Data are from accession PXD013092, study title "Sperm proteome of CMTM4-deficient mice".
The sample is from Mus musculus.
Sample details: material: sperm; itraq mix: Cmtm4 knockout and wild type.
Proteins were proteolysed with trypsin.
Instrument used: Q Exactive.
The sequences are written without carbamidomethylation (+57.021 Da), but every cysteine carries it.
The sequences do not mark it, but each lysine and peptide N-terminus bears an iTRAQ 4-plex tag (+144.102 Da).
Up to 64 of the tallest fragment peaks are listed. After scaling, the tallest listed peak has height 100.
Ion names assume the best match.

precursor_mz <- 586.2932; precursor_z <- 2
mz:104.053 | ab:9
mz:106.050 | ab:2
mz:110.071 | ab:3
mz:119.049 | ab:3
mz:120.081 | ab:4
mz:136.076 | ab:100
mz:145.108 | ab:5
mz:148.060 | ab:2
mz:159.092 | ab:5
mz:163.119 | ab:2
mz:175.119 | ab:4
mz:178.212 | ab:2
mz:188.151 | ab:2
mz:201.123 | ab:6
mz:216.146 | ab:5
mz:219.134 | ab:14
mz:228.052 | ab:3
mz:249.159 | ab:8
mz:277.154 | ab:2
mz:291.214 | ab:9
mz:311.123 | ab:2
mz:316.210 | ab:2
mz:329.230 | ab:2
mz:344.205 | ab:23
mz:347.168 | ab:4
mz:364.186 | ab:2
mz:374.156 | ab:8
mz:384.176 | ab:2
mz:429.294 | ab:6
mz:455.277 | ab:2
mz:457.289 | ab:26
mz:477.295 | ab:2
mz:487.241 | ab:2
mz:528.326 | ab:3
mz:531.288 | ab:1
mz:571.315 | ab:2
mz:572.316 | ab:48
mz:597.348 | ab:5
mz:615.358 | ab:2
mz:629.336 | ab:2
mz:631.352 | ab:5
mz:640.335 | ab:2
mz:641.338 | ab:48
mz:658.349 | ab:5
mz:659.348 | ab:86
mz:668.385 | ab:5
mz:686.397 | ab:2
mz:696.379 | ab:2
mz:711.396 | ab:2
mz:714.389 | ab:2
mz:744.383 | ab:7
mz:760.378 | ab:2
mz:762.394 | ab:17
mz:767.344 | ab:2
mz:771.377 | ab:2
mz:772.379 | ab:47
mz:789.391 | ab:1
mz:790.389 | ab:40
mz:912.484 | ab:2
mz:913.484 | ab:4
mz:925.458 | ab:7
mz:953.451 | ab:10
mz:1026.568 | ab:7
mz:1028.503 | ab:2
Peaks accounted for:
immonium M	104.053
y1	106.050
immonium Y	136.076
intact tag	145.108
a1	188.151
y2-H2O	201.123
b1	216.146
y2	219.134
int YL-CO	249.159
int YL	277.154
a2	316.210
b2	344.205
y3-H2O	364.186
a3	429.294
b3	457.289
b4	572.316
a5	631.352
b5-H2O	641.338
b5	659.348
a6	762.394
b6-H2O	772.379
b6	790.389
a7	925.458
b7	953.451
Candidate: AQIDSMYLS
Probability correct: 99%
PTMs: only the fixed ones
Calculated mass: 1170.5713 Da
Protein: Long-chain-fatty-acid--CoA ligase ACSBG2 (Acsbg2, Q2XU92)
Observed mass: 1170.572 Da